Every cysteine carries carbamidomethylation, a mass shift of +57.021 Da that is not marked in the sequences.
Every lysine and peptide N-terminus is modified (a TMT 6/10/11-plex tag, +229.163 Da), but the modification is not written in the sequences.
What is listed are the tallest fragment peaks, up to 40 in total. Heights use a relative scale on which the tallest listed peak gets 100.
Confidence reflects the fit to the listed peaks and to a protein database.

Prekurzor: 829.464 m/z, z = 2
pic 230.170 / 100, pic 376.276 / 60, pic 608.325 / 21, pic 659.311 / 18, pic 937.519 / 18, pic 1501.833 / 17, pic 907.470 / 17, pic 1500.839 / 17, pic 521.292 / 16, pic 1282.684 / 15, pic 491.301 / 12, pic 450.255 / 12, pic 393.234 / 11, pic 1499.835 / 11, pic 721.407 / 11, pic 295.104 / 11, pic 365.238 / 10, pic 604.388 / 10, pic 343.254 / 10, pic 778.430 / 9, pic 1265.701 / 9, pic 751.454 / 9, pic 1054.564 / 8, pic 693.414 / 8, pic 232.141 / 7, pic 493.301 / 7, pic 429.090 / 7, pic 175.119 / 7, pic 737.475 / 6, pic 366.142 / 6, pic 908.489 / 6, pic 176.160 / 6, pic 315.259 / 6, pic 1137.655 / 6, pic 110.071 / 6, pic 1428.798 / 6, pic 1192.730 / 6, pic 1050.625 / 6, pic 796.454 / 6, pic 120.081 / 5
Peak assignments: 120.081 (imm. F), 230.170 (cleaved tag), 365.238 (a1), 376.276 (y1), 393.234 (b1), 450.255 (b2), 491.301 (y2), 493.301 (a3), 521.292 (b3), 604.388 (y3), 608.325 (b4), 693.414 (a5), 721.407 (b5), 751.454 (y4), 778.430 (b6), 907.470 (b7), 937.519 (y6), 1265.701 (y10)
Suggested sequence: YGASIGEFIDK - 0.99
Molecular formula: C71[13C]8H122N14[15N]2O22; Explained intensity: 64%; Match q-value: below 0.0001; Organism: Rattus norvegicus; Neutral mass: 1656.913 Da

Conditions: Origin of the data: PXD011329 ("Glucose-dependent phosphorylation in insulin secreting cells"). Source organism: Rattus norvegicus. Sample conditions: strain: INS-1E; material: cell lysate; medium: Krebs-Ringer bicarbonate HEPES buffer; multiplexed conditions: high glucose 16.7 mM and low glucose 2.5 mM at 5, 30 and 60 min. Proteolytic enzyme: trypsin. Instrument of acquisition: LTQ Orbitrap Elite.